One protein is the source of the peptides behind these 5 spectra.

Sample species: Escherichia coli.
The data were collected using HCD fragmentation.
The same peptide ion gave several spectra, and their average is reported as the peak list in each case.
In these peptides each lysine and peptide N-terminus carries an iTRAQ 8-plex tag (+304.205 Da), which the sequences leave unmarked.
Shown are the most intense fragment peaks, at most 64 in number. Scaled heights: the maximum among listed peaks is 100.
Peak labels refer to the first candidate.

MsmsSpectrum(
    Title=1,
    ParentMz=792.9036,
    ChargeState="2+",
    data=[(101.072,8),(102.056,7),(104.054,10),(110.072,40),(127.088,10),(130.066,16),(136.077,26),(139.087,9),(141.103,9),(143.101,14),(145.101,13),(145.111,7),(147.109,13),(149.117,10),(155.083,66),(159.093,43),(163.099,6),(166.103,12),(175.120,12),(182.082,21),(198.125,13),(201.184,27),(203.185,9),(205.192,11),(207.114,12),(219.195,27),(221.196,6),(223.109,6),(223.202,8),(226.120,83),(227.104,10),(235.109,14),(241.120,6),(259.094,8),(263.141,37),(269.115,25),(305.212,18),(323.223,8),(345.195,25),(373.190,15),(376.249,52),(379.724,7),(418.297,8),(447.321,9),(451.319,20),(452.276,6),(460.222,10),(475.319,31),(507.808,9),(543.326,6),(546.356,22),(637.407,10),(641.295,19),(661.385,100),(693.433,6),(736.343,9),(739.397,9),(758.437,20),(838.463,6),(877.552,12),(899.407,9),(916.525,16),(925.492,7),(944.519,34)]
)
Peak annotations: 182.082 is y1, 269.115 is y2, 641.295 is y6, 376.249 is b1, 475.319 is b2, 546.356 is b3, 661.385 is b4, 758.437 is b5, 944.519 is b6, 447.321 is a2, 916.525 is a6, 226.120 is PGA internal, 373.190 is PGAF internal, 460.222 is PGAFS internal, 136.077 is Y immonium, 159.093 is W immonium, 305.212 is intact tag
Top candidate: AVADPWPGAFSY
Conf.: confident
Not ruled out: none in contention

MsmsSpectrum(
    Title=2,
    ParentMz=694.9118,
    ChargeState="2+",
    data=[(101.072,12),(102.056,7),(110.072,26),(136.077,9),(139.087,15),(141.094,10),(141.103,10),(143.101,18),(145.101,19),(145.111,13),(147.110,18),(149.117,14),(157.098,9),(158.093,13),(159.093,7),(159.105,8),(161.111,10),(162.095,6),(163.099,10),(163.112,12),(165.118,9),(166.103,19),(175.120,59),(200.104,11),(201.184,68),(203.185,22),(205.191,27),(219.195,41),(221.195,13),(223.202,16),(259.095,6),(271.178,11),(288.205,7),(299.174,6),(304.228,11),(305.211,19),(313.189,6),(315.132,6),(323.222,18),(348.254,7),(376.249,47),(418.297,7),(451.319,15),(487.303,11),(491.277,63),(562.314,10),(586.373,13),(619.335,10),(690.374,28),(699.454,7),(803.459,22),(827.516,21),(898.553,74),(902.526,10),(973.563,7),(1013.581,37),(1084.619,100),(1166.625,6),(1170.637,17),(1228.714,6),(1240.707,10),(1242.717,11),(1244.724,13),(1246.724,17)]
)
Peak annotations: 175.120 is y1, 288.205 is y2, 487.303 is y4, 586.373 is y5, 699.454 is y6, 827.516 is y8, 898.553 is y9, 1013.581 is y10, 376.249 is b1, 491.277 is b2, 562.314 is b3, 619.335 is b4, 690.374 is b5, 803.459 is b6, 902.526 is b7, 973.563 is b8, 158.093 is y1-NH3, 271.178 is y2-NH3, 1084.619 is b9-NH3, 348.254 is a1, 200.104 is AQ internal, 299.174 is VAQ internal, 313.189 is AQL internal, 315.132 is DAGA internal, 101.072 is Q immonium, 305.211 is intact tag
Top candidate: ADAGAIVAQLR
Conf.: confident
Not ruled out: none in contention

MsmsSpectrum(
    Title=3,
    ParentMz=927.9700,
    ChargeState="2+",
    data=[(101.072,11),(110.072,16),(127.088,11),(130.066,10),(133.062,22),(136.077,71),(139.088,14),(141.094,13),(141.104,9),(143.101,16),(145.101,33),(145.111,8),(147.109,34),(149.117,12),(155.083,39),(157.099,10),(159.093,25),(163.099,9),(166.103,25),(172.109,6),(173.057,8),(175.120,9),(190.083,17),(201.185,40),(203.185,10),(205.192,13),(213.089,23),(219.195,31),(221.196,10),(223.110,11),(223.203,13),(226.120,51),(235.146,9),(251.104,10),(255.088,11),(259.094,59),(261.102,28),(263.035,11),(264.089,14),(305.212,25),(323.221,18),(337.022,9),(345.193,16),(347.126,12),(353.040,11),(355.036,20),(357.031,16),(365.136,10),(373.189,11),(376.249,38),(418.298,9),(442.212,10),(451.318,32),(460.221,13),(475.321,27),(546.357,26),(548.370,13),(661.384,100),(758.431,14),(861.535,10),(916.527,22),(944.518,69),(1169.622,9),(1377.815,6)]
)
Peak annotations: 133.062 is y1, 190.083 is y2, 376.249 is b1, 475.321 is b2, 546.357 is b3, 661.384 is b4, 758.431 is b5, 944.518 is b6, 1169.622 is b9, 173.057 is y2-NH3, 916.527 is a6, 226.120 is PGA internal, 373.189 is PGAF internal, 460.221 is PGAFS internal, 136.077 is Y immonium, 159.093 is W immonium, 305.212 is intact tag
Top candidate: AVADPWPGAFSYVGN
Conf.: confident
Not ruled out: none in contention

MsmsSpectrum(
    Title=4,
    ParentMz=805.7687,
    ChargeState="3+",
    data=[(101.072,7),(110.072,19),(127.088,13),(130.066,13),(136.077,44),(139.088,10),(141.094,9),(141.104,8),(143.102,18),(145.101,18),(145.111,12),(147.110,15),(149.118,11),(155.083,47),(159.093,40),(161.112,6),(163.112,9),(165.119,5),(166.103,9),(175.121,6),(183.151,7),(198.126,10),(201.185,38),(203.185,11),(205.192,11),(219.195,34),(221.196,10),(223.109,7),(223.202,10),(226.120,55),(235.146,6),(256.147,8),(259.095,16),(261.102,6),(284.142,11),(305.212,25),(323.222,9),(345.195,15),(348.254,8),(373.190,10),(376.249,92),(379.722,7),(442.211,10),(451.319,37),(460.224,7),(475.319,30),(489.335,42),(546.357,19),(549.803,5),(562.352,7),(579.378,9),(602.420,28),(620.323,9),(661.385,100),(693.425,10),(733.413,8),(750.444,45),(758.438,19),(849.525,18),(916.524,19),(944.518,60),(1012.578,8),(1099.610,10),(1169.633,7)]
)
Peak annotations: 451.319 is y1, 579.378 is y2, 693.425 is y3, 750.444 is y4, 1012.578 is y6, 1099.610 is y7, 376.249 is b1, 475.319 is b2, 546.357 is b3, 661.385 is b4, 758.438 is b5, 944.518 is b6, 1169.633 is b9, 562.352 is y2-NH3, 733.413 is y4-NH3, 348.254 is a1, 916.524 is a6, 127.088 is PG-CO internal, 155.083 is PG internal, 226.120 is PGA internal, 256.147 is PW-CO internal, 284.142 is PW internal, 373.190 is PGAF internal, 460.224 is PGAFS internal, 101.072 is Q immonium, 136.077 is Y immonium, 159.093 is W immonium, 305.212 is intact tag
Top candidate: AVADPWPGAFSYVGNQK
Conf.: confident
Not ruled out: none in contention

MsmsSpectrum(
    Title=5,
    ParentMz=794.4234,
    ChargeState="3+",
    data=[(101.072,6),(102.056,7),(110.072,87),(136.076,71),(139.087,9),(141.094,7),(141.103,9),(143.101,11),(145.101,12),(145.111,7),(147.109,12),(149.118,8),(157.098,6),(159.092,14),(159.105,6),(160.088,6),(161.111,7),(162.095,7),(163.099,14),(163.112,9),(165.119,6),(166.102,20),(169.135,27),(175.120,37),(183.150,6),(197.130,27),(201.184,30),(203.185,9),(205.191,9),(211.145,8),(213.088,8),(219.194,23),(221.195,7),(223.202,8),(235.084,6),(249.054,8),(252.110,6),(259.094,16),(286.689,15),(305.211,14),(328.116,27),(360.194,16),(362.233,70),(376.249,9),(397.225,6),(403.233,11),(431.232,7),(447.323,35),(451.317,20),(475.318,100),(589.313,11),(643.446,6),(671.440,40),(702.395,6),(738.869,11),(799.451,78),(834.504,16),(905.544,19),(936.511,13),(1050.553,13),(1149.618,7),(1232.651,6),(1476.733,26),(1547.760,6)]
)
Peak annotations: 175.120 is y1, 403.233 is y3, 589.313 is y4, 702.395 is y5, 799.451 is y6, 936.511 is y7, 1050.553 is y8, 1149.618 is y9, 1476.733 is y12, 738.869 is y12++, 1547.760 is y13, 362.233 is b1, 475.318 is b2, 671.440 is b4, 834.504 is b5, 905.544 is b6, 1232.651 is b9, 447.323 is a2, 643.446 is a4, 169.135 is PV-CO internal, 183.150 is IP-CO internal, 197.130 is PV internal, 211.145 is IP internal, 213.088 is PD internal, 252.110 is NH internal, 328.116 is PDN[Deamidated] internal, 360.194 is PVY internal, 397.225 is PLW internal, 431.232 is PVYA internal, 102.056 is E immonium, 110.072 is H immonium, 136.076 is Y immonium, 159.092 is W immonium, 305.211 is intact tag
Top candidate: GIPVYAPDN[Deamidated]VNHPLWVER
Conf.: confident
Not ruled out: none in contention

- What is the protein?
  Bifunctional polymyxin resistance protein ArnA (arnA, P77398).

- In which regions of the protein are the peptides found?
  GIPVYAPDNVNHPLWVER (53-70), ADAGAIVAQLR (139-149), AVADPWPGAFSY (223-234), AVADPWPGAFSYVGN (223-237), AVADPWPGAFSYVGNQK (223-239).

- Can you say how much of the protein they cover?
  The peptides include 46 of the 660 residues of the protein (7%).